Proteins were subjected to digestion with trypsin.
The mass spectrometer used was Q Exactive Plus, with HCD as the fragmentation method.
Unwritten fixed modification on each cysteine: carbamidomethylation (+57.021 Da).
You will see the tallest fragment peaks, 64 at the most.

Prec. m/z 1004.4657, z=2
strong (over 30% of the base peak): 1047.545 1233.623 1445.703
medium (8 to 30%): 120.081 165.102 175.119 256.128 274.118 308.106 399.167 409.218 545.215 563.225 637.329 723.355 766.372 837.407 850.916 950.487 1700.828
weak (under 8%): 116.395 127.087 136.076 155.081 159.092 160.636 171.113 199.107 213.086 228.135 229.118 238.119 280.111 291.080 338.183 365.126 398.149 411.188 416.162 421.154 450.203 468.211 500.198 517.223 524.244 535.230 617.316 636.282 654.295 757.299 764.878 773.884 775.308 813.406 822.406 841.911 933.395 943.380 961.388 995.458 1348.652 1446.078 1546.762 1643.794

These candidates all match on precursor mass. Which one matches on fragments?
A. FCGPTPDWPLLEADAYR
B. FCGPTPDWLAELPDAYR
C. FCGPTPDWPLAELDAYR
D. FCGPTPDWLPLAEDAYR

(C)
Matched b and y fragment ions: 23 for A, 21 for B, 25 for C and 22 for D.

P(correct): 0.99
Matched peaks:
- immonium F, 120.081
- internal GP-CO, 127.087
- immonium Y, 136.076
- internal GP, 155.081
- immonium W, 159.092
- internal PT-CO, 171.113
- y1, 175.119
- internal PT, 199.107
- internal PD, 213.086
- internal LD, 229.118
- internal GPT-H2O, 238.119
- internal GPT, 256.128
- a2, 280.111
- b2, 308.106
- y2, 338.183
- b3, 365.126
- internal PDW, 399.167
- y3, 409.218
- internal PTPD, 411.188
- internal CGPT, 416.162
- y4, 524.244
- a5, 535.230
- b5-H2O, 545.215
- b5, 563.225
- y10^2+, 617.316
- y5, 637.329
- y12^2+, 723.355
- b7-H2O, 757.299
- y13-H2O^2+, 764.878
- y6, 766.372
- y13^2+, 773.884
- b7, 775.308
- y14-H2O^2+, 813.406
- y14^2+, 822.406
- y7, 837.407
- y15-H2O^2+, 841.911
- y15^2+, 850.916
- a8, 933.395
- b8-H2O, 943.380
- y8, 950.487
- b8, 961.388
- precursor-H2O^2+, 995.458
- y9, 1047.545
- y10, 1233.623
- y11, 1348.652
- y12, 1445.703
- y13, 1546.762
- y14, 1643.794
- y15, 1700.828